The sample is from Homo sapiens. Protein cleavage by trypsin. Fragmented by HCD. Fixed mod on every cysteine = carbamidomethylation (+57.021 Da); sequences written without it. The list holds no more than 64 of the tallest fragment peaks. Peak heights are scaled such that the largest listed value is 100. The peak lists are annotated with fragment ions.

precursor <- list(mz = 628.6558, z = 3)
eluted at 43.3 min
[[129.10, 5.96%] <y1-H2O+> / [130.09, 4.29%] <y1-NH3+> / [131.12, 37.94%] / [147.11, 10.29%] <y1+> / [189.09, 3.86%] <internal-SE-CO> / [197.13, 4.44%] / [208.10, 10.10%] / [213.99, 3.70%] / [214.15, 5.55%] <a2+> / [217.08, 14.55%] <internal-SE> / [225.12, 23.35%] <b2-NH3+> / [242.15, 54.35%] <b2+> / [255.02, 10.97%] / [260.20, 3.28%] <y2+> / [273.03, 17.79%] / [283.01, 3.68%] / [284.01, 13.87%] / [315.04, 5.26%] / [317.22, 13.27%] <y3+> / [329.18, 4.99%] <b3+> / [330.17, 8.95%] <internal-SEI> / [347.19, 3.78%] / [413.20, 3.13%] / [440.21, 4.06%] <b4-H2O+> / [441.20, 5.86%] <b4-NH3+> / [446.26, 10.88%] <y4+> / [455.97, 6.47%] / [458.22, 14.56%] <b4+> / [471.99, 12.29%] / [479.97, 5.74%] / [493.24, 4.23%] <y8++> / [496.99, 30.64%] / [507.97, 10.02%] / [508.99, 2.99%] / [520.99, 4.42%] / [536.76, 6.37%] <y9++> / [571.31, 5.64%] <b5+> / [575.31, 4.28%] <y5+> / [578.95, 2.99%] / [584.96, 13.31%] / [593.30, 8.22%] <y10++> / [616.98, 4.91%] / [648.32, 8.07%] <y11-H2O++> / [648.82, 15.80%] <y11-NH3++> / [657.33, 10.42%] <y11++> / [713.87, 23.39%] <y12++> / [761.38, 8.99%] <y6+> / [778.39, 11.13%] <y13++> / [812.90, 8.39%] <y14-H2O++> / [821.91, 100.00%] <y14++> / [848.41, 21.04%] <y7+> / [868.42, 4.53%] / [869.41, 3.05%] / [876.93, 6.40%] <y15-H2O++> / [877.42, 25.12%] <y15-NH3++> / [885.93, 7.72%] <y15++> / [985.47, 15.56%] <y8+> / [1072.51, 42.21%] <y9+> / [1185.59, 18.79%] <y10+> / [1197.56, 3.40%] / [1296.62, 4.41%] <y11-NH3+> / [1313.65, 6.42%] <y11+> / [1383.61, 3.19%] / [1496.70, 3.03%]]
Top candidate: LQSEIQISHSWEEGLK
Confidence in the match: 99%
Lower-ranked matches: none in contention
Modified residues: none
Elemental formula: C83H130N22O28
Error: +1.6 ppm
Share of listed intensity explained: 71%
Protein's organism: Homo sapiens
Measured neutral mass: 1882.946 Da